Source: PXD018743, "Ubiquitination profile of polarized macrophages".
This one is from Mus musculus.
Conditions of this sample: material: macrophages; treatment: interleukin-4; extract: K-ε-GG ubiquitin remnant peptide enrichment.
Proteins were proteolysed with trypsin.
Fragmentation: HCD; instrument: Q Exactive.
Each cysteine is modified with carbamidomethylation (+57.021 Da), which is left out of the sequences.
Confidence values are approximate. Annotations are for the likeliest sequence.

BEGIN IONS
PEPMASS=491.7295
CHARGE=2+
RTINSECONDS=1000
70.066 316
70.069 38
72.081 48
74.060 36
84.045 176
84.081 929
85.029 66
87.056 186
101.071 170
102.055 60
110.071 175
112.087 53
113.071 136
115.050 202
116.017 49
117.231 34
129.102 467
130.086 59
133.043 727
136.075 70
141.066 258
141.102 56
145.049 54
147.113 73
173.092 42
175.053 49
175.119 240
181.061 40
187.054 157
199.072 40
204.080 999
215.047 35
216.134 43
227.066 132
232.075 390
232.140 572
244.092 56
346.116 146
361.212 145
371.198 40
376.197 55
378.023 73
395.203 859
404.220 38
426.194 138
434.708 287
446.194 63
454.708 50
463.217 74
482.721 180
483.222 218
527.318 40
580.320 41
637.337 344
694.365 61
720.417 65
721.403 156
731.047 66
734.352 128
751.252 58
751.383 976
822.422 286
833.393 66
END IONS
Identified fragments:
* 175.119 = y1 +R
* 232.140 = y2 +G
* 395.203 = y3 +Y
* 637.337 = y4 +K[+114.0429]
* 751.383 = y5 +N
* 376.197 = y5(2+)
* 822.422 = y6 +A
* 232.075 = b2 +CA
* 346.116 = b3 +N
* 734.352 = y5-NH3
* 133.043 = a1
* 204.080 = a2
* 482.721 = precursor-H2O(2+)
* 87.056 = imm(N)
* 112.087 = imm(R-NH3)
* 136.075 = imm(Y)
* 483.222 = precursor-H2O(2+) isotope
Rank 1: CANK[+114.0429]YGR (confidence 99%)
Modified residues: a diglycine remnant of ubiquitin on K4; Theoretical neutral mass: 981.4450 Da; Precursor error: -0.6 ppm; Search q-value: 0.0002; From protein: 7-dehydrocholesterol reductase (Dhcr7, O88455); Organism: Mus musculus; Neutral mass: 981.444 Da